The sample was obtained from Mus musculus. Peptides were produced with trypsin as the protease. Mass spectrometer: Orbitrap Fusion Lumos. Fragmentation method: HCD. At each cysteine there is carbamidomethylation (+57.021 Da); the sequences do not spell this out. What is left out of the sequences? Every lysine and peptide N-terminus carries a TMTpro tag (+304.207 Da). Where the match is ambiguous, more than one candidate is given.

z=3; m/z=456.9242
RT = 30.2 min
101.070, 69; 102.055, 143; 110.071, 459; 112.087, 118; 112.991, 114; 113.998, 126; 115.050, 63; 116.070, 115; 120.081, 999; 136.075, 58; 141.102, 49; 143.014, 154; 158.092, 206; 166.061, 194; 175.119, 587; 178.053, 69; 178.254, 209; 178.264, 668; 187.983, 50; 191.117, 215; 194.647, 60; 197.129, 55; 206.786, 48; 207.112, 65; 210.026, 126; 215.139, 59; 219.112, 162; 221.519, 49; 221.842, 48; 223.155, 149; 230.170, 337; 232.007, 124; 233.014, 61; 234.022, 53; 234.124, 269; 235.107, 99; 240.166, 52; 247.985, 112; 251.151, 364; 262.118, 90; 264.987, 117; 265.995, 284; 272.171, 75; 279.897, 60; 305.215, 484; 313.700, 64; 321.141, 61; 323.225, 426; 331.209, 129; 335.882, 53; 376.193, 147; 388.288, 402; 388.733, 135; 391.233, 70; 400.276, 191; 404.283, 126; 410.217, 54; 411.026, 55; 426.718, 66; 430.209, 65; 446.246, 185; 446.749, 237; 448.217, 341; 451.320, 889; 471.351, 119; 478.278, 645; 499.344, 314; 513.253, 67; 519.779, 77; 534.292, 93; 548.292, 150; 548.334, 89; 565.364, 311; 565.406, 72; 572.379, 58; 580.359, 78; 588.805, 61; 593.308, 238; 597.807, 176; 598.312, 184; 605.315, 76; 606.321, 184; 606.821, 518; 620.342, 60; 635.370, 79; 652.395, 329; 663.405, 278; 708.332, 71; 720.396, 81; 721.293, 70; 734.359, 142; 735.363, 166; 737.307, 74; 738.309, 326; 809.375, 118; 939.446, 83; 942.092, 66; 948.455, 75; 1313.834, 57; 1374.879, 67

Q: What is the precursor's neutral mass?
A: 1367.751 Da, obtained as 3 × (m/z − 1.00728).

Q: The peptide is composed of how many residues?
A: A total of 9 residues.

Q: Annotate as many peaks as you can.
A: 112.087 -> Imm-R-NH3, 120.081 -> Imm-F, 158.092 -> y1-NH3, 175.119 -> y1, 305.215 -> tag ion, 331.209 -> y3, 388.733 -> b4(2+), 404.283 -> b1, 446.246 -> b5(2+), 478.278 -> y4, 519.779 -> b6(2+), 548.292 -> b7(2+), 593.308 -> y5, 708.332 -> y6, 809.375 -> y7, 948.455 -> y8-NH3

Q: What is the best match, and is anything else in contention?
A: VRTDDFGVR
Chance of being right: 99%